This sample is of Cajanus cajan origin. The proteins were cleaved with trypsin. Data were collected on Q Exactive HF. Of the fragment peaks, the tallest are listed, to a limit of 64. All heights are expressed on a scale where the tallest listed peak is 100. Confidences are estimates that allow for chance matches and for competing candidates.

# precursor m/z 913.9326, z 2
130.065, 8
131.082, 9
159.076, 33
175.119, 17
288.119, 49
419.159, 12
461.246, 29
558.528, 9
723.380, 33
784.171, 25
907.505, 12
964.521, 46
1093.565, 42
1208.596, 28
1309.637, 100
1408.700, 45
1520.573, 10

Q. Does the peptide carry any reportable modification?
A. No, none.

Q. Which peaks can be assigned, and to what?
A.
mz,ion
175.119,y1 +R
461.246,y4 +TAN
723.380,y6 +YV
907.505,y8 +AI
964.521,y9 +G
1093.565,y10 +E
1208.596,y11 +D
1309.637,y12 +T
1408.700,y13 +V
159.076,b2 +SA
288.119,b3 +E
419.159,b4 +M
131.082,a2

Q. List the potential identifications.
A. SAEMVTDEGAIYVTANR
Confidence: 99%

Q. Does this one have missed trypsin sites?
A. There are none.

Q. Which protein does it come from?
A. Photosystem II stability/assembly factor (KK1_022022, A0A151TMX0), residues 190 to 206.